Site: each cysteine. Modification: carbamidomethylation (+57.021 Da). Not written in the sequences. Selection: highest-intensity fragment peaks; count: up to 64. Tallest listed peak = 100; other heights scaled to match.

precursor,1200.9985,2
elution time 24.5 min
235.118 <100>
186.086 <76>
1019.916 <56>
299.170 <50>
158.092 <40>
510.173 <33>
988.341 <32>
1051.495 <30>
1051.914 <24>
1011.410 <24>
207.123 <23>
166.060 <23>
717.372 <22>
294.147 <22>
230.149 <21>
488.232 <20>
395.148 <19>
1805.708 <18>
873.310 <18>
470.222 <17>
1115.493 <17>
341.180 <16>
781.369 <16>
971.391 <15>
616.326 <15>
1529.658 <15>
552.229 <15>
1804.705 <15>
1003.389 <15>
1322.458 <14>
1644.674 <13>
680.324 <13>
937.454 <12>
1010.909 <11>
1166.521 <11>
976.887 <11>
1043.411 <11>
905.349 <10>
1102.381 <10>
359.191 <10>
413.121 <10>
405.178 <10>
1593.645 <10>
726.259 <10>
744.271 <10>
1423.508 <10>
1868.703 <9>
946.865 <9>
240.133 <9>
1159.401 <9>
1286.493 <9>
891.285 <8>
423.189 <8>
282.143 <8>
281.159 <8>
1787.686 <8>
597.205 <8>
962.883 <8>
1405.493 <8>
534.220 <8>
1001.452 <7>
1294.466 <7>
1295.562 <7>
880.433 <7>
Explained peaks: y2 +M[+15.9949]K = 294.147, y3 +E = 423.189, y4 +E = 552.229, y5 +K = 680.324, y6 +T = 781.369, y8 +GY = 1001.452, y9 +N = 1115.493, y13 = 1593.645, y15 +CD = 1868.703, y16^2 +H = 1003.389, y17^2 +P = 1051.914, b2 +NA = 186.086, b3 +I = 299.170, b11 = 1286.493, y2-CH4SO = 230.149, y3-CH4SO = 359.191, y3-H2O = 405.178, y4-CH4SO = 488.232, y4-H2O = 534.220, y5-CH4SO = 616.326, y6-CH4SO = 717.372, y7-CH4SO = 880.433, y8-CH4SO = 937.454, y9-CH4SO = 1051.495, y10-CH4SO = 1166.521, y11-CH4SO = 1295.562, y13-CH4SO = 1529.658, y15-CH4SO = 1804.705, y16-CH4SO^2 = 971.391, y17-CH4SO^2 = 1019.916, y17-NH3^2 = 1043.411, b3-H2O = 281.159, b3-NH3 = 282.143, a2 = 158.092, int(PHC) = 395.148, int(HCD) = 413.121, int(PHCD) = 510.173, int(PHCDS) = 597.205, int(PHCDSF) = 744.271, y15-CH4SO iso1 = 1805.708
Peptide: NAIPHCDSFEDNGYTKEEM[+15.9949]K (prob. 99%)
Modifications: oxidation on M19
Formula: C100H149N27O38S2
Share of listed intensity explained: 64%
Cleavages seen: 12 of 19
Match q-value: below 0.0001
Protein match: Aspartate-semialdehyde dehydrogenase (asd, A5FKA9)
Residues: 186-205
Protein's organism: Flavobacterium johnsoniae
Neutral mass: 2399.982 Da

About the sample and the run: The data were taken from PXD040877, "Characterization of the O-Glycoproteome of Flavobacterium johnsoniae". The specimen is from Flavobacterium johnsoniae UW101. Experimental condition: strain: UW101; material: soluble fraction; extract: SDS-PAGE gel bands, trypsin digest. The peptides result from digestion with trypsin. These spectra were measured on Orbitrap Fusion Lumos.